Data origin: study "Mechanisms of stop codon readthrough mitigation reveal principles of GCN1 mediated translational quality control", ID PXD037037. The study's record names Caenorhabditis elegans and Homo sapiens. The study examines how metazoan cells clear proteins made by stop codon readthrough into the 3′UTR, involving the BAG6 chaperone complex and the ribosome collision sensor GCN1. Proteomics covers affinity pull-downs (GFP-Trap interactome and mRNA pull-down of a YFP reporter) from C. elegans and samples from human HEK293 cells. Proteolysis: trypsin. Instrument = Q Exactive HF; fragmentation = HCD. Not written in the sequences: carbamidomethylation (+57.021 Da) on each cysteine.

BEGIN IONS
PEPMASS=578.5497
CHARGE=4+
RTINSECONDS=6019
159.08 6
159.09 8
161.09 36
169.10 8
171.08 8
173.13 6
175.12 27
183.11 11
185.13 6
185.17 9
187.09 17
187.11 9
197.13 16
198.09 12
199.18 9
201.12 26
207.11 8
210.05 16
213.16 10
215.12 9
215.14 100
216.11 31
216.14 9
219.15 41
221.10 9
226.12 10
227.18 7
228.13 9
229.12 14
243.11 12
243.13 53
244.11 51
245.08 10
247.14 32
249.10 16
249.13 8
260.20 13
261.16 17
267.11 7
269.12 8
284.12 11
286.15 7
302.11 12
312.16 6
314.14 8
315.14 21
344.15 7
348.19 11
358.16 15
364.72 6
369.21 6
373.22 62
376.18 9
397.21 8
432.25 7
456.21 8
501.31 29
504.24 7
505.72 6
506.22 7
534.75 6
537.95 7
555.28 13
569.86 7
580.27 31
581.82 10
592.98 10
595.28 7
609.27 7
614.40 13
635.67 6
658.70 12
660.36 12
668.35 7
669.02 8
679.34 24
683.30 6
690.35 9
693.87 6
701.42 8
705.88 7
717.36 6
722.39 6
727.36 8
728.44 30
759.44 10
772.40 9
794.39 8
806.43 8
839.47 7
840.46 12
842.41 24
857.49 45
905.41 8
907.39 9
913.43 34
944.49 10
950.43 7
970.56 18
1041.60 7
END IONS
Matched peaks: y1 (175.12); a2 (215.14); b2 (243.13); b3 (358.16); y6(2+) (364.72); y3 (373.22); y4 (501.31); y14(3+) (537.95); y5 (614.40); b18(3+) (679.34); y18(3+) (690.35); y6 (728.44); y14(2+) (806.43); y7-H2O (839.47); y7-NH3 (840.46); y7 (857.49); y8 (970.56); y9 (1041.60)
Suggested sequence: IEDLTQHAQM(+15.99)SAIENLKPTR, probability 99%
Formula: C97H163N29O34S | Intensity explained: 32% | From protein: Nascent polypeptide-associated complex subunit alpha (icd-2, Q86S66)